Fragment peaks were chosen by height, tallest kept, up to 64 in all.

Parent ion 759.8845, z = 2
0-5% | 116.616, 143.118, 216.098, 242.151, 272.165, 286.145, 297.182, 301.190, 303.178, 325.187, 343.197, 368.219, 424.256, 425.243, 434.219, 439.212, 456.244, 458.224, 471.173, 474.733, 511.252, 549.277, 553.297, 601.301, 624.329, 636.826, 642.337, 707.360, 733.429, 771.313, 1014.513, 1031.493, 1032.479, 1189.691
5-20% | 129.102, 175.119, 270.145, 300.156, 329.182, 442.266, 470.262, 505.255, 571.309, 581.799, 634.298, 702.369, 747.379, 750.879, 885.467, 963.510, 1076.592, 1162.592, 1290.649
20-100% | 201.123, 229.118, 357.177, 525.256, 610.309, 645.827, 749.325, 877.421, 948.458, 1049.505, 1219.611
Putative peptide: DLAGITAKDEAMQR
Match confidence: confident, 99%
Theoretical neutral mass: 1517.7508 Da | Precursor mass error: +2.4 ppm | Backbone bonds with an ion: 13 of 13 | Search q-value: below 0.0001 | Protein match: Peptidase S8 and S53 subtilisin kexin sedolisin (Celly_1303, F0RH90) | Location: 206-219 | Precursor neutral mass: 1517.754 Da | Stretches of unproven order: none
Ions assigned: [(175.119, "y1"), (303.178, "y2"), (434.219, "y3"), (505.255, "y4"), (634.298, "y5"), (749.325, "y6"), (877.421, "y7"), (439.212, "y7++"), (948.458, "y8"), (474.733, "y8++"), (1049.505, "y9"), (525.256, "y9++"), (1162.592, "y10"), (581.799, "y10++"), (1219.611, "y11"), (610.309, "y11++"), (1290.649, "y12"), (645.827, "y12++"), (702.369, "y13++"), (229.118, "b2"), (300.156, "b3"), (357.177, "b4"), (470.262, "b5"), (571.309, "b6"), (885.467, "b9"), (1014.513, "b10"), (1031.493, "y9-H2O"), (1032.479, "y9-NH3"), (601.301, "y11-H2O++"), (636.826, "y12-H2O++"), (553.297, "b6-H2O"), (624.329, "b7-H2O"), (201.123, "a2"), (329.182, "a4"), (442.266, "a5"), (750.879, "p-H2O++"), (242.151, "int(LAG)"), (301.190, "int(TAK)"), (343.197, "int(AGIT)")]

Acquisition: Organisms in this study: Cellulophaga lytica and Pseudosulfitobacter pseudonitzschiae. The sample: material: cells from agar colonies; medium: RMAR agar (1.2% agar). Protease for the digest: trypsin. The instrument in this experiment was Orbitrap Exploris 480; ions were fragmented by HCD.